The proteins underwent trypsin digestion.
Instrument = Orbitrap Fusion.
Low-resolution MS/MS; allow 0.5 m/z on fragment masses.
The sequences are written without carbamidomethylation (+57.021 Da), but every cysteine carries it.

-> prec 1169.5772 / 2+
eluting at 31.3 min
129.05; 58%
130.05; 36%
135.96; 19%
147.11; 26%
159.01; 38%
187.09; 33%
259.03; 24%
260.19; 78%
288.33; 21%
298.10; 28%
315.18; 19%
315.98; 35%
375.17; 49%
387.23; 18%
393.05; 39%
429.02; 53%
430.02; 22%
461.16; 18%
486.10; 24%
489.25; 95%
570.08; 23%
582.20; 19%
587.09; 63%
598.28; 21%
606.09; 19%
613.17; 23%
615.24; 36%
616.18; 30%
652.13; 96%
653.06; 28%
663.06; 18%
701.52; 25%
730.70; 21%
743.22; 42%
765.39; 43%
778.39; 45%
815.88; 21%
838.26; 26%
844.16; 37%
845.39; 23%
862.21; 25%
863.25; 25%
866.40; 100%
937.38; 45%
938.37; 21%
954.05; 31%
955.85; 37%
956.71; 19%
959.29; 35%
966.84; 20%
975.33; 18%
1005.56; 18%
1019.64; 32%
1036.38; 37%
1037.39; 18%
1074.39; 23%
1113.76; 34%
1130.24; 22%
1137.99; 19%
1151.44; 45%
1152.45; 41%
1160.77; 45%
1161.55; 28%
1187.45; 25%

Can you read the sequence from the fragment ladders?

The precursor sits at m/z 1169.5772 with charge 2+, so the neutral mass is 2337.140 Da.

y series | from C-terminus | start H2O + H+ (19.018):
y1 147.11: +128.09 = K/Q
y2 260.19: +113.08 = L/I
y3 375.17: +114.98 = D
y4 489.25: +114.08 = N
y5 652.13: +162.88 = Y
y6 765.39: +113.26 = L/I
y7 866.40: +101.01 = T
y8 937.38: +70.98 = A
y9 1036.38: +99.00 = V
y10 1151.44: +115.06 = D
Remainder from the last y ion to MH+: 1186.71 = an open gap

Here is the b series, read from the N-terminus and starting from a proton (1.007):
b? 429.02: +428.01 = an open gap
b? 615.24: +186.22 = W
b? 743.22: +127.98 = K/Q
b? 844.16: +100.94 = T
b? 959.29: +115.13 = D
b? 1074.39: +115.10 = D
b? 1187.45: +113.06 = L/I

That gives [gap 428.01]W(K/Q)TDDLDVATLYNDL(K/Q); these steps do not settle the rest. Read L as L or I.

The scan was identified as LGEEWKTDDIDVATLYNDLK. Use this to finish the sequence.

The gap of 428.01 is LGEE, calculated 428.191.
Its calculated mass is 2337.138 Da, and the precursor gives 2337.140.

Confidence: firm, 99%
Peak annotations: 866.40 (y7) | 652.13 (y5) | 489.25 (y4) | 260.19 (y2) | 129.05 (y1-18) | 429.02 (b4) | 375.17 (y3) | 937.38 (y8) | 1151.44 (y10) | 1160.77 (precursor-18^2) | 765.39 (y6) | 743.22 (b6) | 1152.45 (y10 iso1) | 159.01 (imm. W) | 1036.38 (y9) | 844.16 (b7) | 955.85 (y16^2) | 615.24 (b5) | 959.29 (b8) | 653.06 (y5 iso1) | 147.11 (y1) | 1187.45 (b10) | 1074.39 (b9) | 938.37 (y8 iso1) | 135.96 (imm. Y) | 1037.39 (y9 iso1)